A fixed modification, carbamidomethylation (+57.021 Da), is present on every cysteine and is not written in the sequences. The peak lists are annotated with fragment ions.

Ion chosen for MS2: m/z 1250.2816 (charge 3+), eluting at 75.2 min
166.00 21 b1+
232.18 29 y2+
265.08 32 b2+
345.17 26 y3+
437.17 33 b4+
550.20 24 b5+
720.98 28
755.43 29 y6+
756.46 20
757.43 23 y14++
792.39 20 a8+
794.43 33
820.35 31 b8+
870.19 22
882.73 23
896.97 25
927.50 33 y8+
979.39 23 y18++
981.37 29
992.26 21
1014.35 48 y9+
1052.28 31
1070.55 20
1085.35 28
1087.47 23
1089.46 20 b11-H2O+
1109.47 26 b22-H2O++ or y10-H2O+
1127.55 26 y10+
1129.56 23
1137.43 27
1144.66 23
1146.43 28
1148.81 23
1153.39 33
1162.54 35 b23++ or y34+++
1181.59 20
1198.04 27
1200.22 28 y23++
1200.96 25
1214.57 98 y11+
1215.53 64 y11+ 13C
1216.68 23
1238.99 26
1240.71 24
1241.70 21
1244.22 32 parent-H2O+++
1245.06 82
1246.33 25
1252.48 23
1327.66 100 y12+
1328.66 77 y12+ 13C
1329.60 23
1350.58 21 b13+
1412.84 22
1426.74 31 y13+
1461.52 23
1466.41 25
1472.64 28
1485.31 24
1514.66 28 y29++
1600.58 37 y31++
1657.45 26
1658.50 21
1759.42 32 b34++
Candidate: [Formyl]-HVGDLGNVTADKDGVADVSIEDSVISLSGDHCIIGR 45%

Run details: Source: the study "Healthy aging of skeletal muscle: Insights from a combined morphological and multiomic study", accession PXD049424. Organism: Homo sapiens. Label-free proteomic profiling of healthy human skeletal muscle biopsies from two groups, to describe molecular differences in muscle under physiological conditions. The proteomes of the two groups were compared as part of a combined morphological, transcriptomic and proteomic study. Sample conditions: material: skeletal muscle biopsy; clinical group: healthy (no neuromuscular disorder); extract: whole tissue protein lysate, tryptic digest. Digestion was done with trypsin. For these measurements the instrument was Orbitrap Fusion Lumos and fragmentation was done by HCD. Fragments were measured at unit resolution, so match them within 0.5 m/z.